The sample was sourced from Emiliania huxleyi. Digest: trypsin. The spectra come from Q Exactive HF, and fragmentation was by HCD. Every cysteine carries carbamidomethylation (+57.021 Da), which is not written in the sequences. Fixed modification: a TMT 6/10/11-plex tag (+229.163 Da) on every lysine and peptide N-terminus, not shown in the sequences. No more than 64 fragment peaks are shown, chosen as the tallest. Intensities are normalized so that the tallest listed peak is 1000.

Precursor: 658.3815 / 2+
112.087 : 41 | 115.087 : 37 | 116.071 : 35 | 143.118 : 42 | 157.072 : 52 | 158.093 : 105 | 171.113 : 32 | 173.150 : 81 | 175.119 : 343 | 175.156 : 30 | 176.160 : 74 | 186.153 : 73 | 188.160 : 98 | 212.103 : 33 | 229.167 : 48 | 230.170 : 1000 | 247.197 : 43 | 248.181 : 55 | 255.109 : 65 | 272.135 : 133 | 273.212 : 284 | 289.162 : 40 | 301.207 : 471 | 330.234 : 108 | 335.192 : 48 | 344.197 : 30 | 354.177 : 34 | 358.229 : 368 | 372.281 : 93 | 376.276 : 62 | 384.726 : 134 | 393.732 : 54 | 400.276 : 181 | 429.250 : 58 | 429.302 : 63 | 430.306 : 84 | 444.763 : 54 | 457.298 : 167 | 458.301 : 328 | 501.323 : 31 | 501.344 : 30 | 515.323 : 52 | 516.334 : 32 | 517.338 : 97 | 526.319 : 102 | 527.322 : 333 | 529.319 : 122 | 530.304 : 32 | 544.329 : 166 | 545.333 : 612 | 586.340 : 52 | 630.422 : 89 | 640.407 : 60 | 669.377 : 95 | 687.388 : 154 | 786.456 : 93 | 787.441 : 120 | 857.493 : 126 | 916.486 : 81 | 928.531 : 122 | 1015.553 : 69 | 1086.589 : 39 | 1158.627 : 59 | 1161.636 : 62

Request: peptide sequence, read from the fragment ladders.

The precursor appears at m/z 658.3815 with charge 2+; its neutral mass is 1314.748 Da.

We read the y series from the C-terminus, starting from water plus a proton (19.018):
y1 175.119: +156.101 = R
y2 289.162: +114.043 = N
y ion 530.304: +241.142 = a gap consistent with L/I + Q
y ion 787.441: +257.137 = a gap consistent with R + T
y ion 916.486: +129.045 = E
y ion 1015.553: +99.067 = V
MH+ exceeds the last y ion by 300.20, corresponding to A with the terminal +229.16

b series (read from the N-terminus; start 1.007, a proton):
b1 301.207: +300.200 = A with the terminal +229.16
b2 400.276: +99.069 = V
b3 529.319: +129.043 = E
b4 586.340: +57.021 = G
b5 687.388: +101.048 = T
b6 786.456: +99.068 = V
b7 857.493: +71.037 = A
b8 928.531: +71.038 = A
Step from the last b ion to MH+ less water: 369.21 = a gap of unknown composition

The complement of y 289.162 lies 99.07 from b 928.531: V

Spectrum assigned to AVEGTVAAVNR (calc. 1314.746 Da).

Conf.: 0.99
Annotation:
- 112.087: immonium R-NH3
- 158.093: y1-NH3
- 175.119: y1
- 230.170: tag ion
- 272.135: y2-NH3
- 273.212: a1
- 289.162: y2
- 301.207: b1
- 372.281: a2
- 400.276: b2
- 501.323: a3
- 529.319: b3
- 530.304: y5
- 586.340: b4
- 669.377: b5-H2O
- 687.388: b5
- 786.456: b6
- 787.441: y8
- 857.493: b7
- 916.486: y9
- 928.531: b8
- 1015.553: y10